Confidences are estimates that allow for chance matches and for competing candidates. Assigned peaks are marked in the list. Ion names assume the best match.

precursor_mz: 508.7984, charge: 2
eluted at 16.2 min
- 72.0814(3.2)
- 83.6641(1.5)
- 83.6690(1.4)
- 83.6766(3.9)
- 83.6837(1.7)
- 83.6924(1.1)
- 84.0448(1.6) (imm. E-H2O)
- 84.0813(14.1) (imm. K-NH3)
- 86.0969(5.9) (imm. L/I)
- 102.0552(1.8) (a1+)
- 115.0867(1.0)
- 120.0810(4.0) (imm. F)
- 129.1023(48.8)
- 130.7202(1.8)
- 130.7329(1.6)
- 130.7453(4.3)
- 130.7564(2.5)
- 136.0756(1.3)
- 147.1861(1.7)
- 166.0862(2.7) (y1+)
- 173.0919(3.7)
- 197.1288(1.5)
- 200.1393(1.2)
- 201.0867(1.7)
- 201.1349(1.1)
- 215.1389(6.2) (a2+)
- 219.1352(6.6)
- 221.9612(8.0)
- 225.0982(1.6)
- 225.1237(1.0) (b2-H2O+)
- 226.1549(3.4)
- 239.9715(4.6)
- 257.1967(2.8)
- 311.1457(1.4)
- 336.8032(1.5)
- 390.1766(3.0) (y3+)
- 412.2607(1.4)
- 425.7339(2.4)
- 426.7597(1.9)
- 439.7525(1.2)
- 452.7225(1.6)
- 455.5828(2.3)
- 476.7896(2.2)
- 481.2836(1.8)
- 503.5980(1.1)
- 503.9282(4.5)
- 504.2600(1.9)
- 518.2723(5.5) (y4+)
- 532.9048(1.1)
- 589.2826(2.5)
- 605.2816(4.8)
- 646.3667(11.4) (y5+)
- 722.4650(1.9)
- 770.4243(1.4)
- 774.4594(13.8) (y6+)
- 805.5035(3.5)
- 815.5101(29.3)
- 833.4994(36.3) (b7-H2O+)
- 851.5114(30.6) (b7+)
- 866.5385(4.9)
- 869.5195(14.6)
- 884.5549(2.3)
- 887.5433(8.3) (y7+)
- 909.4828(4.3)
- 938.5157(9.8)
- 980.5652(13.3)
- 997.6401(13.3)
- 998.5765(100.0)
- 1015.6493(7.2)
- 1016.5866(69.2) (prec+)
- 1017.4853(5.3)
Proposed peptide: ELKKKSHF
Estimated confidence: very strong
Chemical formula: C47H77N13O12 | Theoretical neutral mass: 1015.5815 Da | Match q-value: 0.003 | Protein: Ceramide transfer protein (CERT1, Q9Y5P4) | Protein positions: 297-304

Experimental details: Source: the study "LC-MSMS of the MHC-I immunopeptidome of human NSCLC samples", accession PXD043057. Sample species: Homo sapiens. Experimental condition: material: lung tumor tissue; clinical group: non-small cell lung carcinoma; extract: MHC class I immunoprecipitation (W6/32), eluted peptides. The analysis was done without digesting the sample with a protease. Instrument: orbitrap.